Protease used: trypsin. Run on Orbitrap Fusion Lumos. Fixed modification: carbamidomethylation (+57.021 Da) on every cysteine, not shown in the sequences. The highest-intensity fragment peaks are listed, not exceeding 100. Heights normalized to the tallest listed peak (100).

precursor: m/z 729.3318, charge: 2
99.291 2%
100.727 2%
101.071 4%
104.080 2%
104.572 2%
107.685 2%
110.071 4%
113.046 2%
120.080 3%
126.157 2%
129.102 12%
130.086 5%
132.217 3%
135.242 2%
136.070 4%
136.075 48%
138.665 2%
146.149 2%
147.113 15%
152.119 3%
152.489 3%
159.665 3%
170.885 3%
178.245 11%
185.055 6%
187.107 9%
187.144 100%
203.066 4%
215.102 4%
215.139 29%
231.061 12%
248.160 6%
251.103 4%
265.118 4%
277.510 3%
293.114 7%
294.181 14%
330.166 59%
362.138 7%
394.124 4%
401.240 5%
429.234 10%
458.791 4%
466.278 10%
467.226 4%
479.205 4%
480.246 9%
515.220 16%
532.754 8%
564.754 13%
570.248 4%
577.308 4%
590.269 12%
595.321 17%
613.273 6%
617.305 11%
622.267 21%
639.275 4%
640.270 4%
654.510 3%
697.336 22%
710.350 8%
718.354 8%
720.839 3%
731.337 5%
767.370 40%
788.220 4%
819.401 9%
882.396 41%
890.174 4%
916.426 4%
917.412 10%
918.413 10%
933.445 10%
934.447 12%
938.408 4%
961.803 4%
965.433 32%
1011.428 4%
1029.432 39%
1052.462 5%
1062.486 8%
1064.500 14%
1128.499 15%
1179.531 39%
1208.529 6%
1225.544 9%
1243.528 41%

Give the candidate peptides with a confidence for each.
TIDVM[+15.9949]N[+0.9840]GDEYRK
Posterior probability: 99%
Other candidates: none close

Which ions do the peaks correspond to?
y(1)-18 (129.102) | y(1)-17 (130.086) | Y immonium (136.075) | y(1) (147.113) | int. DV-28 (187.107) | a(2) (187.144) | int. DV (215.102) | b(2) (215.139) | int. EY-28 (265.118) | int. EY (293.114) | b(3) (330.166) | int. DVM[+15.9949] (362.138) | a(4) (401.240) | b(4) (429.234) | y(3) (466.278) | y(8)^2+ (515.220) | y(9)-64^2+ (532.754) | y(9)^2+ (564.754) | y(4)-18 (577.308) | y(10)-64^2+ (590.269) | y(4) (595.321) | y(10)^2+ (622.267) | precursor-64^2+ (697.336) | y(5) (710.350) | y(6) (767.370) | y(7) (882.396) | y(8)-64 (965.433) | y(8)-18 (1011.428) | y(8) (1029.432) | y(9)-64 (1064.500) | y(9) (1128.499) | y(10)-64 (1179.531) | y(10) (1243.528)

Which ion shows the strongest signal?
m/z 187.144 is labelled a(2), which refers to the first 2 residues (TI), charge 1+, minus CO.

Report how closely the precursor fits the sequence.
With a calculated m/z of 729.3325, the error comes to -0.9 ppm.